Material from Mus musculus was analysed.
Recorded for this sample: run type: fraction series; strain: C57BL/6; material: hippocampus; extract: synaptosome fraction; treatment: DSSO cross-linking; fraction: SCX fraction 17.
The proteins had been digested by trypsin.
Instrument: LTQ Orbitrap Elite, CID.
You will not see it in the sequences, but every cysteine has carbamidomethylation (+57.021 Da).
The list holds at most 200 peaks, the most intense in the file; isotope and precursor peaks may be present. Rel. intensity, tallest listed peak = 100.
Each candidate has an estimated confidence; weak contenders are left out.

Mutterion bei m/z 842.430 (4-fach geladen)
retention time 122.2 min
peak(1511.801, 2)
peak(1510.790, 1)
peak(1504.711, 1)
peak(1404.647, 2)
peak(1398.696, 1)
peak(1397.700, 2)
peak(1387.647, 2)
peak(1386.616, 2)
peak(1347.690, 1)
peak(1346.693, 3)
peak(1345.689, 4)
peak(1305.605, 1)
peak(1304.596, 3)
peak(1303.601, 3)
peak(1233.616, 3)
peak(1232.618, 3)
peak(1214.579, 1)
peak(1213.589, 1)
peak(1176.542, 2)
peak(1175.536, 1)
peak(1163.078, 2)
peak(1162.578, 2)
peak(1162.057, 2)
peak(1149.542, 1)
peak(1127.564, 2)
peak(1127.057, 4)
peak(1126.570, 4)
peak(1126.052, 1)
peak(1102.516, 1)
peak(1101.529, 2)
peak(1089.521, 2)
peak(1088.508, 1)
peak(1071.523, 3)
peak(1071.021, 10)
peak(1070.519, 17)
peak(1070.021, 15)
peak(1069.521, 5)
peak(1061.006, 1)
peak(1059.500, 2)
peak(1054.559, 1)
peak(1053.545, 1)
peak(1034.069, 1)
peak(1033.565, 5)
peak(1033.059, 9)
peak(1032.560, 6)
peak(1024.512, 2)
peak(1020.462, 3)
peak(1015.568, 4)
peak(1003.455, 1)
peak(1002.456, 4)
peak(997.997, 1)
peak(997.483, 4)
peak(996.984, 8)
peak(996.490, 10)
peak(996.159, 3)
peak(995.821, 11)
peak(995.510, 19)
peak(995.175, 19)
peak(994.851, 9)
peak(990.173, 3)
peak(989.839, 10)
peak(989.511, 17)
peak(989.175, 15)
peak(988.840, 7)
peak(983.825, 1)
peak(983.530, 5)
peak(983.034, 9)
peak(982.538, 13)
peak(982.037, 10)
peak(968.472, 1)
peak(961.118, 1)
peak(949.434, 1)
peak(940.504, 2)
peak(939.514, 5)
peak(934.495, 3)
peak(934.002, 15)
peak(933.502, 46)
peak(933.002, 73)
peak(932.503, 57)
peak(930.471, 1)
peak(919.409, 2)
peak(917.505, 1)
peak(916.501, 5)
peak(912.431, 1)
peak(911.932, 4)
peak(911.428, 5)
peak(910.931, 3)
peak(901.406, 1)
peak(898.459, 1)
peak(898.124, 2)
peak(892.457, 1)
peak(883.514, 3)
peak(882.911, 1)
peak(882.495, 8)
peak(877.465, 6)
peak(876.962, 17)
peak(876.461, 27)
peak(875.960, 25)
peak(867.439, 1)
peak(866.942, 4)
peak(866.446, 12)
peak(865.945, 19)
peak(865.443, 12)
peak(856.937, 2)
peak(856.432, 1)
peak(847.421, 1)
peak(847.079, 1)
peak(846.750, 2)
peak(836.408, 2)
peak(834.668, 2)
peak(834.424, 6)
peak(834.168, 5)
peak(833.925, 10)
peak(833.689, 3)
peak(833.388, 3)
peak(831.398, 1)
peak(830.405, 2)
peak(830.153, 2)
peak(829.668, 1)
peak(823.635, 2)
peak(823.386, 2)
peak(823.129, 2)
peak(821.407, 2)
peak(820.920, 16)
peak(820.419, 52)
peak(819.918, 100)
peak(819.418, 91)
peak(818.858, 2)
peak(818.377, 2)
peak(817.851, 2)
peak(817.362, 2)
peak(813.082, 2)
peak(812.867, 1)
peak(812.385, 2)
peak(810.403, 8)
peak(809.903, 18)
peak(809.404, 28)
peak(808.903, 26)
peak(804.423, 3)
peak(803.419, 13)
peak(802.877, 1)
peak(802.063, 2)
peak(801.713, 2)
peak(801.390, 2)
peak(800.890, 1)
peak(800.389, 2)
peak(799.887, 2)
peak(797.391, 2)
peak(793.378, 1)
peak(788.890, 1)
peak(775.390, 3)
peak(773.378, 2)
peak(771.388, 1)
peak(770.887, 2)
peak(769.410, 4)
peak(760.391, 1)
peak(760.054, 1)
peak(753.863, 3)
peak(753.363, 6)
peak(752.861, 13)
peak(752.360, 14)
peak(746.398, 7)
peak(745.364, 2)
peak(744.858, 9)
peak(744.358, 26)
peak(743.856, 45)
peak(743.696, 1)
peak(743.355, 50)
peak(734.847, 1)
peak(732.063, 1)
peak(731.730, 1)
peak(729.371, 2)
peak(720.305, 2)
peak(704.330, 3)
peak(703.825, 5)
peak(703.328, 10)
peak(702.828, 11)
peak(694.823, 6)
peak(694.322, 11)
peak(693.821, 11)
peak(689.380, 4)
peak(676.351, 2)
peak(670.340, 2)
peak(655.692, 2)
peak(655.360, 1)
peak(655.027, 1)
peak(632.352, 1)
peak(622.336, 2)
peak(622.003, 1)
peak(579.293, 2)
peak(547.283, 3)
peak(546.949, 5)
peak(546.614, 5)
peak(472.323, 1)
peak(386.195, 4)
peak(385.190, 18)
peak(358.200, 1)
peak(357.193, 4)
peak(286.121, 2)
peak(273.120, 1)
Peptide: PGMVPPPPGEESQTVILPPGWHSYLSPQGRR
Reliability: 0.90
Formula: C152H232N42O43S | Monoisotopic mass: 3365.6979 Da | Organism: Mus musculus | Neutral mass: 3365.691 Da
Fragment annotation: b3 = 286.121 | a4 = 357.193 | a4 13C = 358.200 | b4 = 385.190 | b4 13C = 386.195 | y14^3 = 546.614 | y14^3 13C = 546.949 | y14^3 13C2 = 547.283 | b6 = 579.293 | y16^3 = 622.003 | y16^3 13C = 622.336 | y17^3 = 655.027 | y17^3 13C = 655.360 | y17^3 13C2 = 655.692 | b7 = 676.351 | y13^2 = 770.887 | y13^2 13C = 771.388 | y21^3 = 803.419 | y14^2 = 819.418 | y14^2 13C = 819.918 | y14^2 13C2 = 820.419 | y14^2 13C3 = 820.920 | y23^3 = 865.443 | y15^2 = 875.960 | y15^2 13C = 876.461 | y15^2 13C2 = 876.962 | y15^2 13C3 = 877.465 | y16^2 = 932.503 | y16^2 13C = 933.002 | y16^2 13C2 = 933.502 | y16^2 13C3 = 934.002 | y17^2 = 982.037 | y17^2 13C = 982.538 | y17^2 13C2 = 983.034 | y17^2 13C3 = 983.530 | y27^3 = 994.851 | y18^2 = 1032.560 | y18^2 13C = 1033.059 | y18^2 13C2 = 1033.565 | y18^2 13C3 = 1034.069 | b11 = 1088.508 | b12 = 1175.536 | b12 13C = 1176.542 | b13 = 1303.601 | b13 13C = 1304.596 | b13 13C2 = 1305.605 | b14 = 1404.647